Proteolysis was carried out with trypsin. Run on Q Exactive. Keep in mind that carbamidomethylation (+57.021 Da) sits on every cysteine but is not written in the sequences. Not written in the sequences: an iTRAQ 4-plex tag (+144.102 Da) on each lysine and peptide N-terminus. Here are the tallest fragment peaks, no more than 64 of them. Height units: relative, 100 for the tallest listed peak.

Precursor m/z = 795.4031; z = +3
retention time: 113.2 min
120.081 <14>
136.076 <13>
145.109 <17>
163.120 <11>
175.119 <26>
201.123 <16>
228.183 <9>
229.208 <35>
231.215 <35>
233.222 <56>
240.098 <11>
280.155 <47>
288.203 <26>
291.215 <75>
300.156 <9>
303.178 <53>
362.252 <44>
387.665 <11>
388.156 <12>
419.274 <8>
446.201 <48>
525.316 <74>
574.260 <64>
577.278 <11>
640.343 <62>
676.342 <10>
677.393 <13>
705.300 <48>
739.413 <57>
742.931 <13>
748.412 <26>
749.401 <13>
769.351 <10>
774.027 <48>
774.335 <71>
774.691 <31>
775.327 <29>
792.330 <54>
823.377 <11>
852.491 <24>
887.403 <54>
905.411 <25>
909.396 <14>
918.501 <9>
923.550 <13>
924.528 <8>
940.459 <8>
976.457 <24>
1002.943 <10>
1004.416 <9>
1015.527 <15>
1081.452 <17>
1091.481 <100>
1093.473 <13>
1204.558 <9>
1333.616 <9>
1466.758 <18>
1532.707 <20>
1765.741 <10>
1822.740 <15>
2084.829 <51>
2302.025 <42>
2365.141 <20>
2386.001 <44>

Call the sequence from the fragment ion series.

Precursor record: m/z 795.4031 | charge 3+ | neutral mass 2383.187 Da.

The y series is read from the C-terminus and starts from water plus a proton (19.018):
y1 291.215: +272.197 = K(+144.10)
y2 362.252: +71.037 = A
y3 525.316: +163.064 = Y
y4 640.343: +115.027 = D
y5 739.413: +99.070 = V
y6 852.491: +113.078 = L/I
Final y -> MH+: 1531.70 = a gap, not read here

The b series is read from the N-terminus and starts from a proton (1.007):
b 446.201: +445.194 = a gap that could be D + W, after taking off the terminal +144.10
b 574.260: +128.059 = Q
b 705.300: +131.040 = M
b 792.330: +87.030 = S
b 905.411: +113.081 = L/I
b 976.457: +71.046 = A
b 1091.481: +115.024 = D
b 1204.558: +113.077 = L/I
b 1333.616: +129.058 = E
b 1532.707: +199.091 = a gap that could be A + Q

What the steps support is {445.194}QMSLADLE{199.091}LVDYAK; they leave the rest open. L = Leu or Ile.

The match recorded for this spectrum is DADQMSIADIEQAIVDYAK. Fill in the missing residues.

[+144.1021]-DAD weighs 445.193, for the gap of 445.194.
QA weighs 199.096, for the gap of 199.091.
The whole peptide comes to 2383.182 Da, against 2383.187 measured.

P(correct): 0.99
Marked peaks:
- 291.215: y1
- 362.252: y2
- 525.316: y3
- 640.343: y4
- 739.413: y5
- 852.491: y6
- 446.201: b3
- 574.260: b4
- 705.300: b5
- 792.330: b6
- 905.411: b7
- 976.457: b8
- 1091.481: b9
- 1204.558: b10
- 1333.616: b11
- 1532.707: b13
- 887.403: b7-H2O
- 303.178: a2
- 201.123: SI internal
- 300.156: IAD internal
- 136.076: Y immonium
- 145.109: tag ion